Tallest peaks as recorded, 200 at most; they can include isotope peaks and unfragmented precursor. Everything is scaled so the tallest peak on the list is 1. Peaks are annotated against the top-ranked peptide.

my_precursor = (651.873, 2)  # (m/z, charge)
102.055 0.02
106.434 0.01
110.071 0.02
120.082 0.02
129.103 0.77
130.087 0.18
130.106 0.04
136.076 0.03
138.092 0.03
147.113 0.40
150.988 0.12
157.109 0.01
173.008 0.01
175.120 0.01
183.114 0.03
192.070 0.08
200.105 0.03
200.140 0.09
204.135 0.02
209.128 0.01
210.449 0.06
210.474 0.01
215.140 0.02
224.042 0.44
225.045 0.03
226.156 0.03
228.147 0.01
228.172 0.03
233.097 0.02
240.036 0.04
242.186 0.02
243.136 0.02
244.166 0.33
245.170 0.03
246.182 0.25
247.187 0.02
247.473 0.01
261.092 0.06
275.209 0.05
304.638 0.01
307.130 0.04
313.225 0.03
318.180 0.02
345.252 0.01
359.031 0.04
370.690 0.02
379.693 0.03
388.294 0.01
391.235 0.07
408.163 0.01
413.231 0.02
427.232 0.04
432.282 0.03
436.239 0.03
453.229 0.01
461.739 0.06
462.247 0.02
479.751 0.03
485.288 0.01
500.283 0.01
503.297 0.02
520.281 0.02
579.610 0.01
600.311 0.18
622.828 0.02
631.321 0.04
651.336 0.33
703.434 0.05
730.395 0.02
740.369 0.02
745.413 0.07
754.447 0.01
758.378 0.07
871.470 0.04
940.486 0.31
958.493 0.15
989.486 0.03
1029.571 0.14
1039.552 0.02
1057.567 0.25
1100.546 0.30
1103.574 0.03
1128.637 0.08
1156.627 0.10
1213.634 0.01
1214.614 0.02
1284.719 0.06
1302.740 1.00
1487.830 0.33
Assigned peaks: 129.103 -> y1-H2O, 130.087 -> y1-NH3, 130.106 -> y1-H2O isotope, 147.113 -> y1, 228.147 -> b2, 228.172 -> y2-H2O, 246.182 -> y2, 247.187 -> y2 isotope, 345.252 -> y3, 370.690 -> b8-H2O²⁺, 379.693 -> b8²⁺, 427.232 -> b9-H2O²⁺, 432.282 -> y4, 436.239 -> b9²⁺, 479.751 -> b10²⁺, 485.288 -> b5, 520.281 -> b11-H2O²⁺, 600.311 -> b6, 703.434 -> y7, 740.369 -> b8-H2O, 758.378 -> b8, 871.470 -> b9, 940.486 -> b10-H2O, 958.493 -> b10, 1029.571 -> a11, 1039.552 -> b11-H2O, 1057.567 -> b11, 1128.637 -> y12-H2O, 1156.627 -> b12, 1302.740 -> precursor
Peptide: RAVGTN[+0.9840]GTLSVVK
ID confidence: 99%
Other possibilities: -
PTMs: deamidation on N6; Calculated monoisotopic mass: 1301.7303 Da; Intensity explained: 56%; Organism: Bacillus subtilis; Order not shown by the fragments: R1-A2, V3-T5, G7-T8

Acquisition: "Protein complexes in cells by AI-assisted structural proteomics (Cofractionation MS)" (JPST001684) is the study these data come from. The sample material stems from Bacillus subtilis subsp. subtilis str. 168. The sample: strain: 168. Proteins were proteolysed with trypsin. Run on Q Exactive.